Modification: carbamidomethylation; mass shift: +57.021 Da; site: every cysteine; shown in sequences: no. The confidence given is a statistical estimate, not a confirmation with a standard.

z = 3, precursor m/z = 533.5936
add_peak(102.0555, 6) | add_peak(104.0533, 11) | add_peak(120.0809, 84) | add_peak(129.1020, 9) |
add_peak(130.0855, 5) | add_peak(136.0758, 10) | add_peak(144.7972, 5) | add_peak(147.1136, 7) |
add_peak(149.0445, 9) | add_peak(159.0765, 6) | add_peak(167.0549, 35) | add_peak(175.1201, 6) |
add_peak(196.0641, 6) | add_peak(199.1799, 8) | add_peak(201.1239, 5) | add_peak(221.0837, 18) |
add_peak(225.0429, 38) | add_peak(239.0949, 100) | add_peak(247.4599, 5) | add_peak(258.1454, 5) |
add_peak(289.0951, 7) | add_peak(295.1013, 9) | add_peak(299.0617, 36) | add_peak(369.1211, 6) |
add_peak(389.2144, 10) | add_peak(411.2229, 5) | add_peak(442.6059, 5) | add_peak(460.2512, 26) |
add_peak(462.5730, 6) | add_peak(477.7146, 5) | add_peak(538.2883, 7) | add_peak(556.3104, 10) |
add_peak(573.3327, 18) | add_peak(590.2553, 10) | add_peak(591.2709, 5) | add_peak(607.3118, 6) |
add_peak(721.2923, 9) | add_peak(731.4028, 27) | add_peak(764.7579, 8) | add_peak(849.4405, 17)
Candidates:
1) TTVCQMFSALANQK (99%)
Modified residues: only the fixed ones
Precursor error: -0.2 ppm
Intensity explained: 38%
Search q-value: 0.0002
Measured neutral mass: 1597.759 Da
Explained peaks: 104.0533 imm. M; 120.0809 imm. F; 129.1020 y1-H2O; 130.0855 y1-NH3; 147.1136 y1; 258.1454 y2-NH3; 389.2144 y3; 460.2512 y4; 556.3104 y5-NH3; 573.3327 y5; 590.2553 b5; 721.2923 b6; 731.4028 y7

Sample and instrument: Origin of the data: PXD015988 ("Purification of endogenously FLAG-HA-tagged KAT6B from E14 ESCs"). The sample was prepared from Mus musculus. Conditions of this sample: strain: E14 embryonic stem cells; material: nuclear extract; genotype: endogenous N-terminal FLAG-HA-tagged Kat6b; treatment: FLAG affinity purification, bait KAT6B; extract: anti-FLAG pull-down eluate, in-gel trypsin digest. For digestion, trypsin was used. MS/MS on Orbitrap Fusion Lumos, fragmentation by HCD.